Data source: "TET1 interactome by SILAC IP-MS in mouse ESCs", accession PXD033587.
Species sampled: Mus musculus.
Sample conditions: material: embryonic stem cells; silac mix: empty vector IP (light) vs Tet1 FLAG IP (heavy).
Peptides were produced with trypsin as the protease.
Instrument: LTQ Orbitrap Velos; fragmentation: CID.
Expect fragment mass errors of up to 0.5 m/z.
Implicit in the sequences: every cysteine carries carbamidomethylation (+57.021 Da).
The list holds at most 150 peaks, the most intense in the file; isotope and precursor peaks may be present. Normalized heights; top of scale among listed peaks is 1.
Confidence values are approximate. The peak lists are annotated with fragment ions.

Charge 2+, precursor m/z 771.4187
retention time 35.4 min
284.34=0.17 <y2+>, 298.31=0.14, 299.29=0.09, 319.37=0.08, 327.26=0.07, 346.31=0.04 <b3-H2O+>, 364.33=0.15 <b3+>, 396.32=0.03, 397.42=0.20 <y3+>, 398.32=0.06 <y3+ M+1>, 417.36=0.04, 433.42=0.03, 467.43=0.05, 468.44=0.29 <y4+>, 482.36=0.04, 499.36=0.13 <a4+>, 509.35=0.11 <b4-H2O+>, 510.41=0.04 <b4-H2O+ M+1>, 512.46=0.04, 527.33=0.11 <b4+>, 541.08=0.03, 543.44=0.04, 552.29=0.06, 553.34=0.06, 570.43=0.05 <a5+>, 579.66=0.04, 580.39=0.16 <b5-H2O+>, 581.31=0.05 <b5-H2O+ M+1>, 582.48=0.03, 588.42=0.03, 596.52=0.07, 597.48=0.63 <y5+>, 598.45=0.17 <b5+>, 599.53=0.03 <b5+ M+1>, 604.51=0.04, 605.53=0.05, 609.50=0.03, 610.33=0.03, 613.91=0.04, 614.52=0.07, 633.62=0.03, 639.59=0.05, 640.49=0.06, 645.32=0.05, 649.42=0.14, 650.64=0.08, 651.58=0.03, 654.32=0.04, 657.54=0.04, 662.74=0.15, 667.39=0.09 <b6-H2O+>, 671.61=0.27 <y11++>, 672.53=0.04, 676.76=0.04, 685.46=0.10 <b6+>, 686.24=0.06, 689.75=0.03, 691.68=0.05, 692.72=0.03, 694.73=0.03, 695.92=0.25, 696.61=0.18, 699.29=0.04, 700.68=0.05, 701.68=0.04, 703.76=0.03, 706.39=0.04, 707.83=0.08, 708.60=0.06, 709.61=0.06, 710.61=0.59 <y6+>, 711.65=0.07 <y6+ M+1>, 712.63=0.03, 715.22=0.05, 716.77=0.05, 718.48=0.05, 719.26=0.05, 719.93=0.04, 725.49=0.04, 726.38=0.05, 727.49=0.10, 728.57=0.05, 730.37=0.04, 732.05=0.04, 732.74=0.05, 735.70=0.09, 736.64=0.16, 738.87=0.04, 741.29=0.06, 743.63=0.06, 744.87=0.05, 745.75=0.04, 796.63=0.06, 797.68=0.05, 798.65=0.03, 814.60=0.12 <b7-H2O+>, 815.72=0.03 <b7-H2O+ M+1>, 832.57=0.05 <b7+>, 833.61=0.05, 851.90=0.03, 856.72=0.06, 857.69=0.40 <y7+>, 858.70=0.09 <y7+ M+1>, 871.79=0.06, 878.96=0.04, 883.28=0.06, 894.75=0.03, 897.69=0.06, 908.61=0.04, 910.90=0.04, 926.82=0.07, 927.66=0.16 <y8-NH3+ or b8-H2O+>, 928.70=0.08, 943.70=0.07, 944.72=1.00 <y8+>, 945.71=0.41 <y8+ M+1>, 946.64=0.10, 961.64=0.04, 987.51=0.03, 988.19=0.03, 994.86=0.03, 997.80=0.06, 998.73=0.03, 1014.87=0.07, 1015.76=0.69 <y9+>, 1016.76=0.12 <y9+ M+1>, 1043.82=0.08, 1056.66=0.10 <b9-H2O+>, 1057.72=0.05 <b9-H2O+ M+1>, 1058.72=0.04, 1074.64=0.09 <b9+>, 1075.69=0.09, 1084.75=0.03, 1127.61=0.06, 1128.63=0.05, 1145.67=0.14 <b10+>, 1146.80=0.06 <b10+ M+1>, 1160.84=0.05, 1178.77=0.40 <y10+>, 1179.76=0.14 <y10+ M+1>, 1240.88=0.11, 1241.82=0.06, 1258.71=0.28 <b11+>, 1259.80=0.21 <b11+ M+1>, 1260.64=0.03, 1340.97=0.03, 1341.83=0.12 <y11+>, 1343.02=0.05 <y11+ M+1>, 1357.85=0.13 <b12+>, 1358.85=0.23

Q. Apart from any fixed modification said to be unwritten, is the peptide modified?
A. Yes - a heavy SILAC label on R13.

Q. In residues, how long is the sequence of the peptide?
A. Length: 13 residues.

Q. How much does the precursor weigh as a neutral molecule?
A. 1540.823 Da, found by subtracting 1.00728 from the m/z and multiplying the difference by 2.

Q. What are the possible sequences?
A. SLYYASFLEALVR[Label:13C(6)15N(4)] (confident)

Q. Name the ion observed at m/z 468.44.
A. m/z 468.44 is labelled y4+, which refers to the last 4 residues (ALVR), charge 1+.